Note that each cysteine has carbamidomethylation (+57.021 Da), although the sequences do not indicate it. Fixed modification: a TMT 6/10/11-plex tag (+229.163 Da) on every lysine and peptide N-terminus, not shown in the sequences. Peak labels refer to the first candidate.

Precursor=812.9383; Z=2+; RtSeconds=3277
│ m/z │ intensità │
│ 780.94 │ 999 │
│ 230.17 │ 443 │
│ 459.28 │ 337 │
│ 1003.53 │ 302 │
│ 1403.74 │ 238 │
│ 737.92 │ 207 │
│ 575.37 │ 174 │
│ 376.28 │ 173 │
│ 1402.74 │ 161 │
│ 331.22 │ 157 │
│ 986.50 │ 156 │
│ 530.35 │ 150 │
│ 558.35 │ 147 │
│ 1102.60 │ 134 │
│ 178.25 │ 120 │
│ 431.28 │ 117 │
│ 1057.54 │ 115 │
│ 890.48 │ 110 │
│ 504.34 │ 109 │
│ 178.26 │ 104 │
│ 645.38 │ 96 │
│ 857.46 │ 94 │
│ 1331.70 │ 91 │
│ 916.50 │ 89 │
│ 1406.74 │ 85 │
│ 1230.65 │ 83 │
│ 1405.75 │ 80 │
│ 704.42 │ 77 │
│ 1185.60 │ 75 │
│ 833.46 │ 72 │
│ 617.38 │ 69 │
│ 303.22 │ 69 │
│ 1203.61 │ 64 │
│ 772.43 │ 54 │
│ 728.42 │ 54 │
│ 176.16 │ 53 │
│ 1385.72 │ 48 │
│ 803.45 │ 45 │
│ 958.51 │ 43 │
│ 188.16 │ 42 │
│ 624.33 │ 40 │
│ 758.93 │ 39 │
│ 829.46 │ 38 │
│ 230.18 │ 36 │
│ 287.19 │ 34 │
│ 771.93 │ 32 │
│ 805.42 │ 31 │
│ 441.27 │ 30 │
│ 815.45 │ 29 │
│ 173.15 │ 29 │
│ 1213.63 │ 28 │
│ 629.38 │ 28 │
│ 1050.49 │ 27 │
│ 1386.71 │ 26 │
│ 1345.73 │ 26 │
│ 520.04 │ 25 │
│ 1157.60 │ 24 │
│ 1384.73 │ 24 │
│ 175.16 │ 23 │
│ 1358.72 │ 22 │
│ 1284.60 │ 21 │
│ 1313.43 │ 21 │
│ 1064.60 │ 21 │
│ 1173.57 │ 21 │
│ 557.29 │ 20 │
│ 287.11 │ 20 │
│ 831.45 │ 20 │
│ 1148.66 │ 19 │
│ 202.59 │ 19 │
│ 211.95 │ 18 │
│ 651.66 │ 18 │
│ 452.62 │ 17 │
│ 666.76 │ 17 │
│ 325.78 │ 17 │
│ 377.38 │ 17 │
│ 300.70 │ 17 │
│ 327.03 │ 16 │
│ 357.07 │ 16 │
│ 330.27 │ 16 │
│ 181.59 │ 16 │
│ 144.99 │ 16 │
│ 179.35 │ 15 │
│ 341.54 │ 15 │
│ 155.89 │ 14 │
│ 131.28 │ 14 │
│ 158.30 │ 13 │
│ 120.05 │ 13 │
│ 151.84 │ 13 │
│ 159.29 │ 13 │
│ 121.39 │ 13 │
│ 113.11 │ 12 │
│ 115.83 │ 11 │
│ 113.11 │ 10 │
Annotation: 376.28 [y(1)] | 504.34 [y(2)] | 575.37 [y(3)] | 704.42 [y(4)] | 833.46 [y(5)] | 331.22 [b(1)] | 459.28 [b(2)] | 558.35 [b(3)] | 645.38 [b(4)] | 1050.49 [b(7)] | 815.45 [y(5)-H2O] | 916.50 [y(6)-CH4SO] | 1003.53 [y(7)-CH4SO] | 1102.60 [y(8)-CH4SO] | 1230.65 [y(9)-CH4SO] | 441.27 [b(2)-H2O] | 728.42 [b(5)-CH4SO] | 857.46 [b(6)-CH4SO] | 986.50 [b(7)-CH4SO] | 1057.54 [b(8)-CH4SO] | 1185.60 [b(9)-CH4SO] | 303.22 [a(1)] | 431.28 [a(2)] | 530.35 [a(3)] | 617.38 [a(4)] | 780.94 [parent-CH4SO++] | 230.17 [intact tag]
Possible peptides:
1) TQVSM(+15.99)EEAQK	0.99
PTMs: oxidation on M5
Molecular formula: C62[13C]8H119N15[15N]2O24S
Bond coverage: 9 of 9
Protein's organism: Desulfitobacterium hafniense
Observed mass: 1623.862 Da
Order not shown by the fragments: none

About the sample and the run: Derived from Desulfitobacterium hafniense DCB-2. Desulfitobacterium hafniense strain DCB-2 was grown in six conditions (pyruvate fermentation and five respiratory combinations of electron donors: pyruvate, lactate, H2; and acceptors: fumarate, the organohalide 3-chloro-4-hydroxyphenylacetate) to identify proteins linked to each energy metabolism. Triplicate cultures (18 samples) were split over two TMT10plex sets with a pooled bridge channel, each set fractionated into 12 OFF-Gel fractions. Sample conditions: strain: DCB-2; material: cells; extract: OFF-Gel peptide fraction; fraction: 01. Digestion: trypsin. The measurements used Orbitrap Fusion Lumos as the mass spectrometer and HCD for fragmentation.